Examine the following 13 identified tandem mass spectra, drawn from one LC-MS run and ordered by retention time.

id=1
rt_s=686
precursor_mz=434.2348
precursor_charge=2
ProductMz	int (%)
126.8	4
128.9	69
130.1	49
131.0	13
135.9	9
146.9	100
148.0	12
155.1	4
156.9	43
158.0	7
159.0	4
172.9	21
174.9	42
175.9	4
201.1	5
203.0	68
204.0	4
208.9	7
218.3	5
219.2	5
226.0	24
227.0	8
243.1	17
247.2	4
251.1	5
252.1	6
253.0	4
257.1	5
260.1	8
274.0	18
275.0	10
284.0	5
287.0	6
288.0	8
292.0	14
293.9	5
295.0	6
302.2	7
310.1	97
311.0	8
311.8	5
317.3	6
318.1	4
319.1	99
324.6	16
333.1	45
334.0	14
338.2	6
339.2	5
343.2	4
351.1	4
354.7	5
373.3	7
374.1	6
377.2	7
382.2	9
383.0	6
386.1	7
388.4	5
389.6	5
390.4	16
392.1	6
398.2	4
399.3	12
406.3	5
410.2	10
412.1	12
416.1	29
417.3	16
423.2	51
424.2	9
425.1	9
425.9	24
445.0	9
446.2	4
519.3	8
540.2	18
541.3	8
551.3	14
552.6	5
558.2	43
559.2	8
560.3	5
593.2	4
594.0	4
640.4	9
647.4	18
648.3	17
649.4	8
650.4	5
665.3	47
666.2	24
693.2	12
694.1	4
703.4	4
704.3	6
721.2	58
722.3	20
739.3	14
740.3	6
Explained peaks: 146.9 -> y1; 310.1 -> y2; 423.2 -> y3; 551.3 -> y4; 665.3 -> y5; 333.1 -> y5²⁺; 203.0 -> b2; 445.0 -> b4; 558.2 -> b5; 721.2 -> b6; 292.0 -> y2-H2O; 540.2 -> b5-H2O; 174.9 -> a2; 693.2 -> a6; 135.9 -> immonium Y; 424.2 -> y3 iso1; 541.3 -> b5-H2O iso1; 559.2 -> b5 iso1; 666.2 -> y5 iso1; 722.3 -> b6 iso1
Matches: {"SDNKLYK": "99%"}
Intensity explained: 44%; Bonds covered: 5 of 6; Protein match: Universal stress protein D (uspD, P67090); Order not shown by the fragments: S1-D2

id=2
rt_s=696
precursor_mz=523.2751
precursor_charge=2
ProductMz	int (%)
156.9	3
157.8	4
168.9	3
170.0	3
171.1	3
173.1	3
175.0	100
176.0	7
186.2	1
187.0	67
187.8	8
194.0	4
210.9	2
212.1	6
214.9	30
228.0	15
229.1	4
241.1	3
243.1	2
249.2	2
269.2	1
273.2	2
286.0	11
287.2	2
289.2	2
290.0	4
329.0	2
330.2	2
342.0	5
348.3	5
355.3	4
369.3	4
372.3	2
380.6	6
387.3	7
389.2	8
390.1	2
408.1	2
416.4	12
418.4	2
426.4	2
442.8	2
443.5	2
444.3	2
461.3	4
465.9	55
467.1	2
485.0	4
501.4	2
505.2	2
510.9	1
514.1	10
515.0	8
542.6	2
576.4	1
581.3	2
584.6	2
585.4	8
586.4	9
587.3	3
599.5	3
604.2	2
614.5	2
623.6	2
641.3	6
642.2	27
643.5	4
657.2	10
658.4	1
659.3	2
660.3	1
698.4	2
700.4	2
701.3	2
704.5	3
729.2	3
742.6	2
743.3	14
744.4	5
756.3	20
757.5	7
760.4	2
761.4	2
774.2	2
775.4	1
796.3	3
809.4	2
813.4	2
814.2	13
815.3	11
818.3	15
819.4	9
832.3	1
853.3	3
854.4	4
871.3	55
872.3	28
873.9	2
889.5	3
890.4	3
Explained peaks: 175.0 -> y1; 290.0 -> y2; 389.2 -> y3; 416.4 -> y8²⁺; 465.9 -> y9²⁺; 214.9 -> b2; 286.0 -> b3; 657.2 -> b7; 756.3 -> b8; 871.3 -> b9; 641.3 -> y6-H2O; 642.2 -> y6-NH3; 743.3 -> y7-NH3; 814.2 -> y8-NH3; 853.3 -> b9-H2O; 187.0 -> a2; 514.1 -> parent-H2O²⁺; 390.1 -> y3 iso1; 744.4 -> y7-NH3 iso1; 757.5 -> b8 iso1; 872.3 -> b9 iso1
Matches: {"DVATGGRVDR": "99%"}
Intensity explained: 64%; Bonds covered: 6 of 9; Protein match: Large ribosomal subunit protein bL31 (rpmE, P0A7N0); Order not shown by the fragments: T4-R7

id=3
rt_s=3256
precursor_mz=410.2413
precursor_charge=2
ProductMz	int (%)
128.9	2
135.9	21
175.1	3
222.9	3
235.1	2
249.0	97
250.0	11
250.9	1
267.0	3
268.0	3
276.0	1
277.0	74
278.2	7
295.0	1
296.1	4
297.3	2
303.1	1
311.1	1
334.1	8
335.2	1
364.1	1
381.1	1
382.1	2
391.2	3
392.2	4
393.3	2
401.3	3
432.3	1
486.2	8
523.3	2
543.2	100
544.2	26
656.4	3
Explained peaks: 175.1 -> y1; 486.2 -> y4; 543.2 -> y5; 656.4 -> y6; 277.0 -> b2; 334.1 -> b3; 249.0 -> a2; 401.3 -> parent-H2O²⁺; 544.2 -> y5 iso1
Matches: {"YLGPTIR": "95%"}
Intensity explained: 80%; Bonds covered: 4 of 6; Protein match: Cell division protein FtsP (ftsP, P26648); Order not shown by the fragments: P4-I6

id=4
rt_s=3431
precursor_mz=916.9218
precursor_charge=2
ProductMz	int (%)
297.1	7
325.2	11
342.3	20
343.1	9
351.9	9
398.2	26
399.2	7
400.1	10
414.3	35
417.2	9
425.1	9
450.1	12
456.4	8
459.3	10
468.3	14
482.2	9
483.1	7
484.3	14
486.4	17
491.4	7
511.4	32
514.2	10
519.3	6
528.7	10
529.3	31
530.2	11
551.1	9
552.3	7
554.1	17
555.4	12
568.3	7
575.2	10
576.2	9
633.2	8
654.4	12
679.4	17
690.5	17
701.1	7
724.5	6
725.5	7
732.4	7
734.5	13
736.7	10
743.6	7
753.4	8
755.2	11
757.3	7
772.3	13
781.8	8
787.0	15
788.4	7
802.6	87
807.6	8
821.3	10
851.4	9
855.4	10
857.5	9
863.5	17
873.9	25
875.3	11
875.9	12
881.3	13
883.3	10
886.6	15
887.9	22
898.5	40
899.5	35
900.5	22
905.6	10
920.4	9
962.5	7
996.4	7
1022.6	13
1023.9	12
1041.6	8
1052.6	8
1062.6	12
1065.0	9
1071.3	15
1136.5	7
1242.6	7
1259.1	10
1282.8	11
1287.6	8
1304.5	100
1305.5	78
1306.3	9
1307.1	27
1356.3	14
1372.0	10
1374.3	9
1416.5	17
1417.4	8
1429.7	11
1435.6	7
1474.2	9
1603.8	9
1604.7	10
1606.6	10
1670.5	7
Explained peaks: 417.2 -> y4; 633.2 -> y6; 875.3 -> y8; 1022.6 -> y9; 1136.5 -> y10; 1304.5 -> y12; 1435.6 -> y13; 1603.8 -> y15; 802.6 -> y15²⁺; 398.2 -> b4; 529.3 -> b5; 1416.5 -> b13; 342.3 -> y3-H2O; 400.1 -> y4-NH3; 514.2 -> y5-H2O; 1287.6 -> y12-NH3; 679.4 -> b7-H2O; 511.4 -> b5-H2O or y9²⁺; 857.5 -> y8-H2O or y16-H2O²⁺; 530.2 -> b5 iso1; 1305.5 -> y12 iso1; 1417.4 -> b13 iso1; 1604.7 -> y15 iso1
Matches: {"TQPAMPANM[Oxidation]ELTDGGQR": "99%"}
Intensity explained: 37%; Bonds covered: 8 of 16; Protein match: Outer-membrane lipoprotein LolB (lolB, P61321); Order not shown by the fragments: T1-Q2, P3-A4, P6-A7, E10-L11, T12-D13, G14-R17

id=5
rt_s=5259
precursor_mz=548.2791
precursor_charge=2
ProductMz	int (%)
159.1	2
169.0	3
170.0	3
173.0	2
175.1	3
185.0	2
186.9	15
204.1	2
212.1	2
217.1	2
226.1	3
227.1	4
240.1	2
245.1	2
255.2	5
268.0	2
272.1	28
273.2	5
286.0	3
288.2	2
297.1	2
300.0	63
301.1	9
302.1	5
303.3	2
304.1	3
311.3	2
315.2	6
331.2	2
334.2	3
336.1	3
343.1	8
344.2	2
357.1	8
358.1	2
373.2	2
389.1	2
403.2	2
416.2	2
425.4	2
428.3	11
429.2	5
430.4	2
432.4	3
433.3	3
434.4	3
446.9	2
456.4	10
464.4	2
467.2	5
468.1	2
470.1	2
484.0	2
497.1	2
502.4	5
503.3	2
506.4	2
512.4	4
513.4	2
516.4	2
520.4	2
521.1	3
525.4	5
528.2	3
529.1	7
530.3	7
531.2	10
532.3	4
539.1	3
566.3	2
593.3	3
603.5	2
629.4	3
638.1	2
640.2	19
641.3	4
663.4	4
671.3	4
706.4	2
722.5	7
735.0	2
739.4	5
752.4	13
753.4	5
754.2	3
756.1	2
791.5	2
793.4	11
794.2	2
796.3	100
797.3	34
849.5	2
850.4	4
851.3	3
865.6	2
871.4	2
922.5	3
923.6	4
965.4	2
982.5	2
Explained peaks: 640.2 -> y5; 739.4 -> y6; 796.3 -> y7; 982.5 -> y8; 300.0 -> b2; 357.1 -> b3; 456.4 -> b4; 272.1 -> a2; 428.3 -> a4; 358.1 -> b3 iso1; 641.3 -> y5 iso1; 797.3 -> y7 iso1
Matches: {"LWGVDTNYK": "98%"}
Intensity explained: 48%; Bonds covered: 4 of 8; Protein match: Putative lipoprotein AcfD homolog (yghJ, P0CK95); Order not shown by the fragments: D5-K9

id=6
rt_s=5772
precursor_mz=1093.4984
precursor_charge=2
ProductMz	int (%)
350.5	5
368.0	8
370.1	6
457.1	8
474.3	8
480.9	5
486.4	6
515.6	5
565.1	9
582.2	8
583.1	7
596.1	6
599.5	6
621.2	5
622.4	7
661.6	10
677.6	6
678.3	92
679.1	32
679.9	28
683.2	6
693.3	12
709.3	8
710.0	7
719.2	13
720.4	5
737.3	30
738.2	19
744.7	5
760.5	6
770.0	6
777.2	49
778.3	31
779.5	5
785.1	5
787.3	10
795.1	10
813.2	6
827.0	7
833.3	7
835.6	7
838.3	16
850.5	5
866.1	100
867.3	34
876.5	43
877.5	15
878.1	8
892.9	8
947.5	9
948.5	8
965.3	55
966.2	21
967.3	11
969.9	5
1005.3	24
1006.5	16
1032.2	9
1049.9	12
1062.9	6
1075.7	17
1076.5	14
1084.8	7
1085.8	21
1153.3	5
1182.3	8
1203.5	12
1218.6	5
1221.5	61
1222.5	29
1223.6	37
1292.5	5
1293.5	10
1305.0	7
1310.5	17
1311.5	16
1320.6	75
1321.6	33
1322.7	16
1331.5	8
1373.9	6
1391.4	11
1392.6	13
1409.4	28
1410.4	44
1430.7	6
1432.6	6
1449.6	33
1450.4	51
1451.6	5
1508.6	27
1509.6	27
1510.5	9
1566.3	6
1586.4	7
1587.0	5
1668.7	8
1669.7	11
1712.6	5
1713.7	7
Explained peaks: 474.3 -> y4; 621.2 -> y5; 678.3 -> y6; 777.2 -> y7; 876.5 -> y8; 1005.3 -> y9; 1221.5 -> y11; 1320.6 -> y12; 1449.6 -> y13; 370.1 -> b4; 737.3 -> b7; 866.1 -> b8; 965.3 -> b9; 1310.5 -> b12; 1409.4 -> b13; 1508.6 -> b14; 1712.6 -> b16; 457.1 -> y4-NH3; 1203.5 -> y11-H2O; 1432.6 -> y13-NH3; 1669.7 -> y15-H2O; 582.2 -> b6-H2O; 719.2 -> b7-H2O; 947.5 -> b9-H2O; 1292.5 -> b12-H2O; 1293.5 -> b12-NH3; 1391.4 -> b13-H2O; 1392.6 -> b13-NH3; 709.3 -> a7; 838.3 -> a8; 1153.3 -> a11; 679.1 -> y6 iso1; 720.4 -> b7-H2O iso1; 738.2 -> b7 iso1; 778.3 -> y7 iso1; 867.3 -> b8 iso1; 877.5 -> y8 iso1; 966.2 -> b9 iso1; 1222.5 -> y11 iso1; 1311.5 -> b12 iso1; 1321.6 -> y12 iso1; 1509.6 -> b14 iso1
Matches: {"[Gln->pyro-Glu]-QNGSETHEVESEVVGFNGQR": "99%"}
Intensity explained: 64%; Bonds covered: 10 of 19; Protein match: Flagellum-specific ATP synthase (fliI, P52612); Order not shown by the fragments: Q1-S4, E5-H7, E10-S11, N17-R20

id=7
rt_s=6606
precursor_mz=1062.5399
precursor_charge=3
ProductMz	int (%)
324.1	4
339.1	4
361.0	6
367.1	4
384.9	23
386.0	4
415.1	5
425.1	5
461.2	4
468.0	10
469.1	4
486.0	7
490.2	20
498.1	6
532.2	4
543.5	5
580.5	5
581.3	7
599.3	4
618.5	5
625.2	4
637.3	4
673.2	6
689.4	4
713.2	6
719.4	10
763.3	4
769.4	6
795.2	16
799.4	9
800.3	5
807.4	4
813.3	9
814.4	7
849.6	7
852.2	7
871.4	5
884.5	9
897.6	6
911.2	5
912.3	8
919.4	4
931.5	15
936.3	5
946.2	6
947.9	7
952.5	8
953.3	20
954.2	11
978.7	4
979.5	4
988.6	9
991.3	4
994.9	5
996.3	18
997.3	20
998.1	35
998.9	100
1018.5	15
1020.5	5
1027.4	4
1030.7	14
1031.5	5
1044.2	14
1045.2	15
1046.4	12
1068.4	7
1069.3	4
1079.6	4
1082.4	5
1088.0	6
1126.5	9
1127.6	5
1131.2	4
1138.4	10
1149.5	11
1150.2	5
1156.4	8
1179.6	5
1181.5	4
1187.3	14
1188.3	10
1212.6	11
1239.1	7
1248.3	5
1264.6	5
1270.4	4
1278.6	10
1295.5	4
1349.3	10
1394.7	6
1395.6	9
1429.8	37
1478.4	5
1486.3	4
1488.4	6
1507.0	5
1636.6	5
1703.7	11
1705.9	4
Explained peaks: 490.2 -> y4; 719.4 -> y6; 919.4 -> y8; 1020.5 -> y9; 1149.5 -> y10; 1703.7 -> y16; 994.9 -> y19²⁺; 1030.7 -> y20²⁺; 1088.0 -> y21²⁺; 1138.4 -> y22²⁺; 1187.3 -> y23²⁺; 1429.8 -> y28²⁺; 1486.3 -> y29²⁺; 813.3 -> b8; 1126.5 -> b11; 1395.6 -> b14; 1179.6 -> b12-H2O; 1278.6 -> b13-H2O; 1127.6 -> b11 iso1
Matches: {"ITLPGDDTPTDAVVSPSAVTVETAETKPMDK": "99%"}
Intensity explained: 22%; Bonds covered: 14 of 30; Protein match: Probable L,D-transpeptidase YcbB (ycbB, P22525); Order not shown by the fragments: I1-T2, P4-T8, P16-V21, A24-E25, T26-K27, P28-K31

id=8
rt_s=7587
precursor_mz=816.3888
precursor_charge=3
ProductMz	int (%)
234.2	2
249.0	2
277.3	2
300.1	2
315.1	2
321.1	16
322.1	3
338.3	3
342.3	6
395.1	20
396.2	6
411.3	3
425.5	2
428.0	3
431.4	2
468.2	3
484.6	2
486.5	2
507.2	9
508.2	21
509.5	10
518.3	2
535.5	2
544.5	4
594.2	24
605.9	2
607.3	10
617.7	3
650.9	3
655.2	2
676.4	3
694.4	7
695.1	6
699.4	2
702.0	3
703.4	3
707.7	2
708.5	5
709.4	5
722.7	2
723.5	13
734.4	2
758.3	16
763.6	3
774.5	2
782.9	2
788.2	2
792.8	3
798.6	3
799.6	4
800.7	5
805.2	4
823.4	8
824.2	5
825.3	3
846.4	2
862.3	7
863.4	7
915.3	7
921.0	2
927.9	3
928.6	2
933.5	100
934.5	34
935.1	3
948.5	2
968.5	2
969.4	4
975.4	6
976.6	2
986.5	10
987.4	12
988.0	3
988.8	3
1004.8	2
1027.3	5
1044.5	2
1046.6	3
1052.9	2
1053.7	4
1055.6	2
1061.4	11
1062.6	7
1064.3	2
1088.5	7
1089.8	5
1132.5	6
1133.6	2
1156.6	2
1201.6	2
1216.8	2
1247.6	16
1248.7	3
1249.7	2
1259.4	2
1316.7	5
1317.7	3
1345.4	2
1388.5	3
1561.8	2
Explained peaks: 338.3 -> y2; 395.1 -> y3; 508.2 -> y4; 607.3 -> y5; 823.4 -> y7; 986.5 -> y8; 921.0 -> b16²⁺; 1055.6 -> b19²⁺; 321.1 -> y2-NH3; 969.4 -> y8-NH3; 396.2 -> y3 iso1; 824.2 -> y7 iso1
Matches: {"IVMSDAERTDDDLYDTVIGYR": "99%"}
Intensity explained: 18%; Bonds covered: 6 of 20; Protein match: Esterase FrsA (frsA, Q8X7N7); Order not shown by the fragments: I1-L13, D15-T16, Y20-R21

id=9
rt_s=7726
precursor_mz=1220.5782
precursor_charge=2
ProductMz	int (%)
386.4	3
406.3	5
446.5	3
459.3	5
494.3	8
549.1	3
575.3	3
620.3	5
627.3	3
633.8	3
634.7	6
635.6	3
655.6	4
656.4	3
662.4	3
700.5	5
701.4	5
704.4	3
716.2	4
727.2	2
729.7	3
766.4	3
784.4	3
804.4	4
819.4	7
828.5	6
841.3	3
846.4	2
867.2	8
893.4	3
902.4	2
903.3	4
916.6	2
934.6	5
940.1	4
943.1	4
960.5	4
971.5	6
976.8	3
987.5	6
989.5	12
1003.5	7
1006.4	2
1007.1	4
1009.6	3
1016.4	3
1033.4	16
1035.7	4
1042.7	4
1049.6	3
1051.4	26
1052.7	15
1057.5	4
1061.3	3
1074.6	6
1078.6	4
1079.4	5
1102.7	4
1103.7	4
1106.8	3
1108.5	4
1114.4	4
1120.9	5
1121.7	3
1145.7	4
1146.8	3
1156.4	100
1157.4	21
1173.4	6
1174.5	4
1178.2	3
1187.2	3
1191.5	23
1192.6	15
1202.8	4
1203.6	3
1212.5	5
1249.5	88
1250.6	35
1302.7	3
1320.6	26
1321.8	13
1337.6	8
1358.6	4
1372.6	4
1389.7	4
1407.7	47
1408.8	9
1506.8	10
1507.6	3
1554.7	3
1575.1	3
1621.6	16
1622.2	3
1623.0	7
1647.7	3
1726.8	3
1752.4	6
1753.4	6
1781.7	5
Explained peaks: 406.3 -> y4; 867.2 -> y8; 1051.4 -> y10; 1249.5 -> y12; 1320.6 -> y13; 1407.7 -> y14; 1506.8 -> y15; 1621.6 -> y16; 819.4 -> b8; 1033.4 -> b10; 1191.5 -> b12; 1192.6 -> b12 iso1; 1250.6 -> y12 iso1; 1321.8 -> y13 iso1; 1408.8 -> y14 iso1; 1507.6 -> y15 iso1
Matches: {"ALDFIGAMDVSAPTPSSMNESTAK": "90%"}
Intensity explained: 43%; Bonds covered: 8 of 23; Protein match: Uncharacterized protein YoaC (yoaC, P64491); Order not shown by the fragments: A1-M8, P13-T14, P15-S16, S17-E20, S21-K24

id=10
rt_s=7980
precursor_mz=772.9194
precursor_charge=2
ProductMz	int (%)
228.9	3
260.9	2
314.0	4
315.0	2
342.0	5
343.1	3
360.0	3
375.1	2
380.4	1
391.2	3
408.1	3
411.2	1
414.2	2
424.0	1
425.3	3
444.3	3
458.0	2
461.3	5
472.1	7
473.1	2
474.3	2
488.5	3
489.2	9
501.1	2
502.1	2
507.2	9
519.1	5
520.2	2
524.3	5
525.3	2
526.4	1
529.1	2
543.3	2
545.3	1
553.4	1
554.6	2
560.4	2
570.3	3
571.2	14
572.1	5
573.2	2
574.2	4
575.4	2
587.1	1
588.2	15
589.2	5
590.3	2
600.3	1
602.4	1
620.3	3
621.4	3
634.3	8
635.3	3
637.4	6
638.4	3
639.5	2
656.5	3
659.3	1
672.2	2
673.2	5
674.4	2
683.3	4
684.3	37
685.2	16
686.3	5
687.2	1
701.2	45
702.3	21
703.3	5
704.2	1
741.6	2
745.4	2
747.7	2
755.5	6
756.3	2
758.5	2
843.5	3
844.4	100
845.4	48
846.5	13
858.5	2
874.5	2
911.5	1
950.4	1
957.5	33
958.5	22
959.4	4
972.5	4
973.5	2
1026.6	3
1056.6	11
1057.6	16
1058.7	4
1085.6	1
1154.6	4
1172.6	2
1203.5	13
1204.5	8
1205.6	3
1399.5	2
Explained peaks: 391.2 -> y3; 519.1 -> y4; 634.3 -> y5; 844.4 -> y7; 957.5 -> y8; 1056.6 -> y9; 1203.5 -> y10; 228.9 -> b3; 342.0 -> b4; 489.2 -> b5; 588.2 -> b6; 701.2 -> b7; 1026.6 -> b10; 1154.6 -> b11; 472.1 -> b5-NH3; 570.3 -> b6-H2O; 571.2 -> b6-NH3; 683.3 -> b7-H2O; 684.3 -> b7-NH3; 461.3 -> a5; 473.1 -> b5-NH3 iso1; 520.2 -> y4 iso1; 572.1 -> b6-NH3 iso1; 589.2 -> b6 iso1; 635.3 -> y5 iso1; 685.2 -> b7-NH3 iso1; 702.3 -> b7 iso1; 845.4 -> y7 iso1; 958.5 -> y8 iso1; 1204.5 -> y10 iso1
Matches: {"GGNLM[Oxidation]VLPLDQMLK": "99%"}
Intensity explained: 70%; Bonds covered: 8 of 13; Protein match: Protein HflK (hflK, P0ABC8); Order not shown by the fragments: G1-N3, P8-L9, M12-K14

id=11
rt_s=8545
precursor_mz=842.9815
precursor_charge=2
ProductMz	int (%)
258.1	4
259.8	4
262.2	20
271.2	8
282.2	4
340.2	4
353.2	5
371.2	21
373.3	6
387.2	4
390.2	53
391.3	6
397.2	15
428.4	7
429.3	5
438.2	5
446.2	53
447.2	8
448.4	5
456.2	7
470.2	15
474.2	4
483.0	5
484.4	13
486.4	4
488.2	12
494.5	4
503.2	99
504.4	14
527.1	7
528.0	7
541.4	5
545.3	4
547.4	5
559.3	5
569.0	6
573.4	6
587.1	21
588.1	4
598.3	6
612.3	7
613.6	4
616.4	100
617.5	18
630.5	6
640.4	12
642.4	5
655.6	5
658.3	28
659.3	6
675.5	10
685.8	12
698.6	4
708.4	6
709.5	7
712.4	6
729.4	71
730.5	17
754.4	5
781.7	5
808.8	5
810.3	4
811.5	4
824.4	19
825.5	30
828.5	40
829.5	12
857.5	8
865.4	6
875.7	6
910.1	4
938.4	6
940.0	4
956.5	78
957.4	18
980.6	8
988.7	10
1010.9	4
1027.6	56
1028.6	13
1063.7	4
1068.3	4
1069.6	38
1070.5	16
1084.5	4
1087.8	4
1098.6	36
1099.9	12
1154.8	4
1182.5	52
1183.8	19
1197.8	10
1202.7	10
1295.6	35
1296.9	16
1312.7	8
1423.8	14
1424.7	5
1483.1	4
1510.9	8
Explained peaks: 262.2 -> y2; 390.2 -> y3; 503.2 -> y4; 616.4 -> y5; 729.4 -> y6; 828.5 -> y7; 1027.6 -> y9; 1098.6 -> y10; 1197.8 -> y11; 1312.7 -> y12; 373.3 -> b4; 488.2 -> b5; 587.1 -> b6; 658.3 -> b7; 857.5 -> b9; 1069.6 -> b11; 1182.5 -> b12; 1295.6 -> b13; 1423.8 -> b14; 1510.9 -> b15; 598.3 -> y5-H2O; 712.4 -> y6-NH3; 811.5 -> y7-NH3; 470.2 -> b5-H2O; 640.4 -> b7-H2O; 938.4 -> b10-H2O; 559.3 -> a6; 956.5 -> y8 or b10; 391.3 -> y3 iso1; 588.1 -> b6 iso1; 617.5 -> y5 iso1; 659.3 -> b7 iso1; 730.5 -> y6 iso1; 829.5 -> y7 iso1; 1028.6 -> y9 iso1; 1070.5 -> b11 iso1; 1424.7 -> b14 iso1
Matches: {"AMLGDVAAQVLLLQSR": "99%"}
Intensity explained: 64%; Bonds covered: 11 of 15; Protein match: Biopolymer transport protein ExbB (exbB, P0ABU8); Order not shown by the fragments: A1-G4, A8-Q9

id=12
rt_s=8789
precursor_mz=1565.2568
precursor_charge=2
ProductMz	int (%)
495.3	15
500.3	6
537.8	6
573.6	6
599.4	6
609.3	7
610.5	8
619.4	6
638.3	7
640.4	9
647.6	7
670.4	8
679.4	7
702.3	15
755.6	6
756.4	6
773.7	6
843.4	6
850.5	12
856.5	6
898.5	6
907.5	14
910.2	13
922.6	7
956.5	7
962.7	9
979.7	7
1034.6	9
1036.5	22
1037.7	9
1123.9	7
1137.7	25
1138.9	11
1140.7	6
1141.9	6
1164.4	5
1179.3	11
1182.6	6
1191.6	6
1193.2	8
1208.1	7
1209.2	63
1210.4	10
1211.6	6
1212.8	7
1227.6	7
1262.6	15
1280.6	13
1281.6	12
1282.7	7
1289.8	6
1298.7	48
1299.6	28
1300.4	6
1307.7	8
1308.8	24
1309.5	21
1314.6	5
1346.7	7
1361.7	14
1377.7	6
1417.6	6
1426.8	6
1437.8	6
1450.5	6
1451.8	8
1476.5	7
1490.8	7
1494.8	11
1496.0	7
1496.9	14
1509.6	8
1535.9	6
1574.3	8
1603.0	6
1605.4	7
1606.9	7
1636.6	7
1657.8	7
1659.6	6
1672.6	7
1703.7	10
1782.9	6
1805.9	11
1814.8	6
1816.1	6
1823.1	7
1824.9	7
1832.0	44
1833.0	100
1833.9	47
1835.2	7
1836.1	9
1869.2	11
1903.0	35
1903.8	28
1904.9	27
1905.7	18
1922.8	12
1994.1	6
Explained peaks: 495.3 -> y4; 609.3 -> y5; 850.5 -> y7; 907.5 -> y8; 1036.5 -> y9; 1137.7 -> y10; 1307.7 -> y12; 1832.0 -> y16; 1903.0 -> y17; 1179.3 -> y21²⁺; 702.3 -> b6; 1227.6 -> b11; 1298.7 -> b12; 1636.6 -> b15; 1191.6 -> y11-NH3; 756.4 -> b7-NH3; 1280.6 -> b12-H2O; 1377.7 -> b13-H2O; 1490.8 -> b14-H2O; 1805.9 -> b16-NH3; 956.5 -> a9; 1138.9 -> y10 iso1; 1299.6 -> b12 iso1; 1903.8 -> y17 iso1
Matches: {"SGQQWDAPNGWAPLQWVATEGLQNYGQK": "90%"}
Intensity explained: 32%; Bonds covered: 12 of 27; Protein match: Putative periplasmic trehalase (treA, Q8XDH7); Order not shown by the fragments: S1-D6, P8-W11, P13-Q15, V17-A18, L22-Q23, Y25-K28

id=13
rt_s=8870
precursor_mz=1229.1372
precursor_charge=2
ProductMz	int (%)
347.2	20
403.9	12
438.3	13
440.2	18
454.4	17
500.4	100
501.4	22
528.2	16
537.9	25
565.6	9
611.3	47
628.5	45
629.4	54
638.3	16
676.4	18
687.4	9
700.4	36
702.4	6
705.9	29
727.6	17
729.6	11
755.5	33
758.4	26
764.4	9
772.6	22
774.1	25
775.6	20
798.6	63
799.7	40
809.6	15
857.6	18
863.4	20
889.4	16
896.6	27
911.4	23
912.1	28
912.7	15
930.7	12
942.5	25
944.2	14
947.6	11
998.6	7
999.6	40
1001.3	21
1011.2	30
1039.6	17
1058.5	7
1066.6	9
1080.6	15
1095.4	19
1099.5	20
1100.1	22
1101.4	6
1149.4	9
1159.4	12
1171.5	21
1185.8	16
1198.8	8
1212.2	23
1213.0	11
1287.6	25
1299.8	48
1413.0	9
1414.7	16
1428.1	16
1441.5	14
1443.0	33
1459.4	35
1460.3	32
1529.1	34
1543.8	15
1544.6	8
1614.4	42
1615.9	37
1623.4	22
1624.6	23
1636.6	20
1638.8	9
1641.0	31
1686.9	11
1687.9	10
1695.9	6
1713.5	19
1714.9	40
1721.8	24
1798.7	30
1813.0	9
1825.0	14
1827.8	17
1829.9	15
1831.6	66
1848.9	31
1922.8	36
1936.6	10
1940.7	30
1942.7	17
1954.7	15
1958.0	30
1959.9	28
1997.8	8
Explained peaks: 500.4 -> y4; 628.5 -> y5; 727.6 -> y6; 798.6 -> y7; 911.4 -> y8; 998.6 -> y9; 1099.5 -> y10; 1299.8 -> y12; 1413.0 -> y13; 1543.8 -> y14; 1185.8 -> y23²⁺; 1287.6 -> b13; 1829.9 -> b19; 1958.0 -> b20; 755.5 -> b8-NH3; 896.6 -> b10-H2O; 1813.0 -> b19-NH3; 772.6 -> b8 or y14²⁺; 501.4 -> y4 iso1; 799.7 -> y7 iso1
Matches: {"SNNNGATLAAMLEATSLAVQPDLR": "90%"}
Intensity explained: 26%; Bonds covered: 12 of 23; Protein match: 2-succinyl-6-hydroxy-2,4-cyclohexadiene-1-carboxylate synthase (menH, Q8XDX9); Order not shown by the fragments: N2-A10, P21-R24

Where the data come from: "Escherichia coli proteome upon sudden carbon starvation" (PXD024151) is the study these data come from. The analysed material came from Escherichia coli. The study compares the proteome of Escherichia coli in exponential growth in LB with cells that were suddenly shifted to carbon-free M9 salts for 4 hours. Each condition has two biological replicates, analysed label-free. Experimental condition: material: cells. enzyme=trypsin. Spectra were acquired by CID fragmentation; the instrument was LTQ Orbitrap Elite. Fragments were measured at unit resolution, so match them within 0.5 m/z.